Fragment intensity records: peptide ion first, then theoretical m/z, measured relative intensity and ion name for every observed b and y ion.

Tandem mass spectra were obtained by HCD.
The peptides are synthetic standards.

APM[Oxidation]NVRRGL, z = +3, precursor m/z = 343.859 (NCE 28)
132.10;0.004 [y_1]
169.10;0.026 [b_2]
189.12;0.003 [y_2]
251.17;0.003 [y_4^2+]
300.70;0.014 [y_5^2+]
345.22;0.018 [y_3]
357.72;0.197 [y_6^2+]
431.24;0.534 [y_7^2+]
449.74;0.002 [b_8^2+]
479.77;1.000 [y_8^2+]
600.39;0.003 [y_5]
714.44;0.003 [y_6]

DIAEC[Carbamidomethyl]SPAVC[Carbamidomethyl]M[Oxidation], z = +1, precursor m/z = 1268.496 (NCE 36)
166.05;0.069 [y_1]
229.12;0.116 [b_2]
300.16;0.175 [b_3]
326.08;0.830 [y_2]
425.15;0.223 [y_3]
429.20;0.161 [b_4]
496.19;0.046 [y_4]
589.23;0.057 [b_5]
593.24;1.000 [y_5]
676.26;0.071 [b_6]
680.27;0.134 [y_6]
844.35;0.084 [b_8]
943.42;0.048 [b_9]

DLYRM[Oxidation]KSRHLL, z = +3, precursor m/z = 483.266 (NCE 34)
132.10;0.395 [y_1]
229.12;0.210 [b_2]
245.19;0.232 [y_2]
274.64;0.022 [b_4^2+]
313.19;0.053 [y_5^2+]
377.24;0.033 [y_6^2+]
382.24;0.076 [y_3]
392.18;0.011 [b_3]
450.76;0.031 [y_7^2+]
455.73;0.015 [b_7^2+]
528.81;0.134 [y_8^2+]
533.78;0.218 [b_8^2+]
538.35;0.082 [y_4]
548.28;0.108 [b_4]
602.31;0.593 [b_9^2+]
610.34;1.000 [y_9^2+]
625.38;0.303 [y_5]
658.85;0.147 [b_10^2+]
666.88;0.063 [y_10^2+]
753.47;0.038 [y_6]
823.41;0.016 [b_6]
1066.55;0.014 [b_8]

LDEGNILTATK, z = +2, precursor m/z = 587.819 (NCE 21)
147.11;0.185 [y_1]
229.12;1.000 [b_2]
248.16;0.135 [y_2]
319.20;0.193 [y_3]
358.16;0.289 [b_3]
415.18;0.082 [b_4]
420.25;0.394 [y_4]
473.76;0.219 [y_9^2+]
529.23;0.122 [b_5]
531.28;0.235 [y_10^2+]
533.33;0.552 [y_5]
642.31;0.202 [b_6]
646.41;0.223 [y_6]
755.39;0.167 [b_7]
760.46;0.183 [y_7]
817.48;0.546 [y_8]
946.52;0.999 [y_9]
1061.55;0.430 [y_10]

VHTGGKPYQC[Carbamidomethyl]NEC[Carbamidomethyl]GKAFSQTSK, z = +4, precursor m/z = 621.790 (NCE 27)
147.11;0.010 [y_1]
234.14;0.012 [y_2]
237.13;0.186 [b_2]
335.19;0.006 [y_3]
338.18;0.024 [b_3]
339.19;0.007 [b_7^2+]
384.70;0.002 [y_7^2+]
448.75;0.003 [y_8^2+]
452.23;0.002 [b_5]
463.25;0.003 [y_4]
477.26;0.003 [y_9^2+]
484.75;0.002 [b_9^2+]
550.28;0.013 [y_5]
557.27;0.014 [y_10^2+]
580.32;0.004 [b_6]
596.60;0.003 [b_16^3+]
621.79;1.000 [b_11^2+]
621.79;1.000 [y_11^2+]
635.61;0.019 [y_16^3+]
678.31;0.005 [y_17^3+]
678.81;0.006 [y_12^2+]
686.31;0.007 [b_12^2+]
697.35;0.022 [y_6]
716.33;0.064 [y_19^3+]
717.32;0.020 [b_19^3+]
750.01;0.385 [y_20^3+]
751.01;0.142 [b_20^3+]
758.83;0.019 [y_13^2+]
766.32;0.008 [b_13^2+]
768.39;0.034 [y_7]
780.02;0.004 [b_21^3+]
794.84;0.009 [b_14^2+]
795.70;0.011 [y_21^3+]
822.86;0.007 [y_14^2+]
904.39;0.006 [y_15^2+]
952.92;0.042 [y_16^2+]

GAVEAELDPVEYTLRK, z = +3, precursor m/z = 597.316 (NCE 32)
129.07;0.074 [b_2]
147.11;0.012 [y_1]
228.13;0.220 [b_3]
303.21;0.037 [y_2]
357.18;0.045 [b_4]
416.30;0.015 [y_3]
428.21;0.028 [b_5]
454.76;0.010 [y_7^2+]
503.29;0.734 [y_8^2+]
517.35;0.088 [y_4]
560.80;0.199 [y_9^2+]
617.35;0.158 [y_10^2+]
680.41;0.231 [y_5]
681.87;0.151 [y_11^2+]
717.39;0.431 [y_12^2+]
781.91;0.290 [y_13^2+]
809.45;0.324 [y_6]
831.44;0.036 [y_14^2+]
908.52;0.078 [y_7]
1005.57;1.000 [y_8]
1120.60;0.280 [y_9]
1233.68;0.093 [y_10]
1362.73;0.010 [y_11]

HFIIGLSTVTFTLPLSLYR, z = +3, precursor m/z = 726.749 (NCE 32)
175.12;0.102 [y_1]
285.13;0.155 [b_2]
374.72;0.103 [y_6^2+]
431.26;0.069 [y_7^2+]
535.31;0.173 [b_10^2+]
538.30;0.094 [y_4]
568.32;0.168 [b_5]
681.41;0.150 [b_6]
748.44;1.000 [y_6]
861.52;0.199 [y_7]
869.49;0.093 [b_8]
962.57;0.158 [y_8]
968.56;0.094 [b_9]
1109.64;0.140 [y_9]
1210.68;0.174 [y_10]

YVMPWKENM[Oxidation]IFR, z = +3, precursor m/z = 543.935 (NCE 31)
175.12;0.050 [y_1]
263.14;0.539 [b_2]
322.19;0.050 [y_2]
394.18;0.016 [b_3]
435.27;0.034 [y_3]
477.25;0.099 [y_7^2+]
570.29;0.240 [y_8^2+]
582.31;0.019 [y_4]
618.81;1.000 [y_9^2+]
684.33;0.542 [y_10^2+]
696.35;0.069 [y_5]
733.87;0.039 [y_11^2+]
825.39;0.170 [y_6]
953.49;0.189 [y_7]
1139.57;0.068 [y_8]
1236.62;0.029 [y_9]

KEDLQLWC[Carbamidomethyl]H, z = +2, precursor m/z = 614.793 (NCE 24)
156.08;1.000 [y_1]
258.14;0.091 [b_2]
316.11;0.629 [y_2]
373.17;0.196 [b_3]
486.26;0.118 [b_4]
502.19;0.424 [y_3]
537.26;0.018 [b_8^2+]
727.40;0.281 [b_6]
743.33;0.161 [y_5]
856.41;0.194 [y_6]
913.48;0.321 [b_7]
971.44;0.323 [y_7]
1073.51;0.460 [b_8]
1100.48;0.368 [y_8]

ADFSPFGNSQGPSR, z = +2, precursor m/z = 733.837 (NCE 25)
175.12;0.027 [y_1]
187.07;0.038 [b_2]
262.15;0.006 [y_2]
334.14;0.169 [b_3]
359.20;0.048 [y_3]
373.18;0.001 [y_7^2+]
416.23;0.128 [y_4]
421.17;0.224 [b_4]
475.23;0.016 [y_9^2+]
518.22;0.023 [b_5]
523.75;1.000 [y_10^2+]
544.28;0.044 [y_5]
567.27;0.307 [y_11^2+]
631.32;0.077 [y_6]
640.80;0.068 [y_12^2+]
665.29;0.026 [b_6]
698.32;0.005 [y_13^2+]
722.31;0.010 [b_7]
745.36;0.046 [y_7]
802.38;0.143 [y_8]
836.36;0.010 [b_8]
923.39;0.008 [b_9]
949.45;0.070 [y_9]
1046.50;0.514 [y_10]
1051.45;0.011 [b_10]
1108.47;0.005 [b_11]
1133.53;0.072 [y_11]
1280.60;0.008 [y_12]
1292.55;0.002 [b_13]

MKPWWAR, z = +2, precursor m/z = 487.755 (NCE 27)
175.12;0.011 [y_1]
246.16;0.006 [y_2]
260.14;0.137 [b_2]
357.20;0.003 [b_3]
358.19;0.381 [y_5^2+]
422.23;0.048 [y_6^2+]
432.24;0.040 [y_3]
618.31;0.044 [y_4]
715.37;1.000 [y_5]
800.39;0.001 [b_6]
843.46;0.016 [y_6]

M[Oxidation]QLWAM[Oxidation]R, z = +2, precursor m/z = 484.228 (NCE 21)
175.12;0.195 [y_1]
276.10;0.717 [b_2]
290.14;0.146 [y_4^2+]
322.15;0.151 [y_2]
389.19;0.562 [b_3]
393.19;0.457 [y_3]
579.27;1.000 [y_4]
692.35;0.817 [y_5]
820.41;0.138 [y_6]